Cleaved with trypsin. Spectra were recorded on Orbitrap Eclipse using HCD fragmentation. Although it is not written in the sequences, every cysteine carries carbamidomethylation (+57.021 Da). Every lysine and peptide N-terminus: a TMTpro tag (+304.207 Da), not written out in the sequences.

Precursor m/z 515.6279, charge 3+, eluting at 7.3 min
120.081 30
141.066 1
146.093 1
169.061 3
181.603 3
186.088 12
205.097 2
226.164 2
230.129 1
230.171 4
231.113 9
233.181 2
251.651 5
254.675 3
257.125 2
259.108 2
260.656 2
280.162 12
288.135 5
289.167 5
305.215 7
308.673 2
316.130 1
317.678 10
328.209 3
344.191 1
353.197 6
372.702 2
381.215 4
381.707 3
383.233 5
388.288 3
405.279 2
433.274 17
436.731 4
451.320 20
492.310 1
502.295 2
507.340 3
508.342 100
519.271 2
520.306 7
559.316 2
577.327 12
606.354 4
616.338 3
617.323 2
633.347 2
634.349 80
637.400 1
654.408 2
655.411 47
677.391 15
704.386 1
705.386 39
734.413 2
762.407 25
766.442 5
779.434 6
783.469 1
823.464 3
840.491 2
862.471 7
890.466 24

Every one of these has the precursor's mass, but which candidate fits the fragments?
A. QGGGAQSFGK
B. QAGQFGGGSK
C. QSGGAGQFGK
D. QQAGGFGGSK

C fits best. How many b and y ions match? 8 for A, 3 for B, 15 for C and 3 for D.

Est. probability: 99%
Labelled peaks:
508.342: y_2
634.349: b_4
655.411: y_3
705.386: b_5
120.081: imm. F
762.407: b_6
890.466: b_7
451.320: y_1
433.274: b_1
677.391: a_5
186.088: internal-GQ
577.327: b_3
862.471: a_7
305.215: whole tag
520.306: b_2
766.442: y_4-NH3
606.354: a_4
616.338: b_4-H2O
254.675: y_2^2
823.464: y_5-NH3
328.209: y_3^2
405.279: a_1
205.097: internal-FG
559.316: b_3-H2O
617.323: b_4-NH3
257.125: internal-AGQ
502.295: b_2-H2O
840.491: y_5
226.164: y_1^2
734.413: a_6
783.469: y_4
637.400: y_3-H2O
492.310: a_2